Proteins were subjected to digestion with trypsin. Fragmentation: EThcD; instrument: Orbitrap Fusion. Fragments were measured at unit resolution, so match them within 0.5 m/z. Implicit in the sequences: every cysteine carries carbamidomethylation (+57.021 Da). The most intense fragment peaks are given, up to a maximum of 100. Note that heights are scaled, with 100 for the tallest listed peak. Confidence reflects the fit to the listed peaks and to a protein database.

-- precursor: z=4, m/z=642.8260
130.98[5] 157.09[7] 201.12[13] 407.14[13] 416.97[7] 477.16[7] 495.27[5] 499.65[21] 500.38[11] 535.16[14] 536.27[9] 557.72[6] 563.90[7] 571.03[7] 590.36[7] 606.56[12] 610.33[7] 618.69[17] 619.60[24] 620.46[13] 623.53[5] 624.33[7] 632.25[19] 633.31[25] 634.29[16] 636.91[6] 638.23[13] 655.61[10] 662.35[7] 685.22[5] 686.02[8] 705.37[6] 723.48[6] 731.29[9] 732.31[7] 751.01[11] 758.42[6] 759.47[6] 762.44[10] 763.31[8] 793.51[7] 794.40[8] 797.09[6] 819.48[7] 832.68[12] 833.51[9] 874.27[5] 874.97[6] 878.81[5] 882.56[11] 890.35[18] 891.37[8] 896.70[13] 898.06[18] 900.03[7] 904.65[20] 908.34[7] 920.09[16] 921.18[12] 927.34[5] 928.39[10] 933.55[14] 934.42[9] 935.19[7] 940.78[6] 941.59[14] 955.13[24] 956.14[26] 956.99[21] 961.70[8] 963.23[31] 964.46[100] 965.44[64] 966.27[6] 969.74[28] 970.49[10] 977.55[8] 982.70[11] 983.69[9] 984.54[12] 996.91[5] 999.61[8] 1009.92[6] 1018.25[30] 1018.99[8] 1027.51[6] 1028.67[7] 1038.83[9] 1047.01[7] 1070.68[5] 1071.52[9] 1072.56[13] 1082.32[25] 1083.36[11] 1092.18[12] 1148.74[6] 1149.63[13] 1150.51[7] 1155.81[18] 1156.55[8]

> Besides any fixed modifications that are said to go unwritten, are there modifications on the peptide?
The answer is no.

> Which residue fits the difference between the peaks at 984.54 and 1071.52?
With a residue mass of 87.03, serine (S) matches the gap of 86.98.

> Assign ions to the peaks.
y(18)++ 977.55, z(1) 130.98, z(3) 407.14, z(4) 535.16, z(6) 705.37, z(7) 762.44, z(8) 890.35, z(9) 1027.51, z(12)++ 686.02, z(17)++ 920.09, z(18)++ 969.74, c(4) 632.25, c(5) 731.29, c(8) 984.54, c(9) 1071.52, c(15)++ 904.65, c(17)++ 982.70, c(20)++ 1155.81

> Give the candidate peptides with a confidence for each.
YQWHVVPGSQMLVHQGVAQFEK
Certainty: 0.99